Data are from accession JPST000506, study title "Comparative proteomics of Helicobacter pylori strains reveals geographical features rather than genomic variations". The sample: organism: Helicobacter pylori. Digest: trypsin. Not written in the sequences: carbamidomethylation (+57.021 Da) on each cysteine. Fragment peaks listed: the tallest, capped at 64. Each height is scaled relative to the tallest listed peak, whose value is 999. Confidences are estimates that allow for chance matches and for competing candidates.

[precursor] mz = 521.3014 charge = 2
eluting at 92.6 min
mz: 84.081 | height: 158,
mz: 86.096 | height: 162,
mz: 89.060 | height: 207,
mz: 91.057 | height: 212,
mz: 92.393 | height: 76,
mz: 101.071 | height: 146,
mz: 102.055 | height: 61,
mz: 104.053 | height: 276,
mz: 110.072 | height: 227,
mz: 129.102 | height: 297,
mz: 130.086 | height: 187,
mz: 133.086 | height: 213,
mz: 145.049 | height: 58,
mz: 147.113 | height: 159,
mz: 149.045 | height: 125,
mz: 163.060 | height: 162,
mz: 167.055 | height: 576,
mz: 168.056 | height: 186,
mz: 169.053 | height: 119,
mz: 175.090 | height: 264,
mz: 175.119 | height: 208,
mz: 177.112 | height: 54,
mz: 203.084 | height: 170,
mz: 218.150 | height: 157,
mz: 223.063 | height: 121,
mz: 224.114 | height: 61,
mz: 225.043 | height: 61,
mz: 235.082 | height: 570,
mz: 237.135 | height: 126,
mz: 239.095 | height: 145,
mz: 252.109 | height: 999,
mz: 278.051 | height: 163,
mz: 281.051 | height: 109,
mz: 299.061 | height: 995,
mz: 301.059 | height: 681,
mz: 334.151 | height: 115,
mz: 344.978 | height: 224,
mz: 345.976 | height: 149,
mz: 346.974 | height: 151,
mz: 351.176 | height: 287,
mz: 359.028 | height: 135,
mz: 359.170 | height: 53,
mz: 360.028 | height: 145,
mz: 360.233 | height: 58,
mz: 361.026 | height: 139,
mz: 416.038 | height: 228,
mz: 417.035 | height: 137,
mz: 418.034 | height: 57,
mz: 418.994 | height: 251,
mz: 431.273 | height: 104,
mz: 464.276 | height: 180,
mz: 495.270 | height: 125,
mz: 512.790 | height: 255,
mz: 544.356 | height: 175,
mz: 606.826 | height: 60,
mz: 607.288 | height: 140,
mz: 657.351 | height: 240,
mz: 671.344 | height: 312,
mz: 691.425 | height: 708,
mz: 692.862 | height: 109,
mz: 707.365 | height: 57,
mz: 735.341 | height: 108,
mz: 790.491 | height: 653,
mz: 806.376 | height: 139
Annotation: 252.109 [b2] | 691.425 [y6] | 790.491 [y7] | 235.082 [b2-NH3] | 351.176 [b3] | 512.790 [precursor-NH3^2] | 110.072 [Imm-H] | 175.119 [y1] | 464.276 [y8^2] | 544.356 [y5] | 86.096 [Imm-L/I] | 84.081 [Imm-K-NH3] | 334.151 [b3-NH3] | 431.273 [y4] | 224.114 [a2] | 360.233 [y3]
Candidate: NHVFLAGKR
Confidence: secure, 99%
Mods: none | Formula: C47H76N16O11 | Calculated monoisotopic mass: 1040.5879 Da | Precursor mass error: +0.3 ppm | Matched intensity: 35% | Source protein: Diaminopimelate epimerase (dapF, O25290) | Protein positions: 89-97 | Species: Helicobacter pylori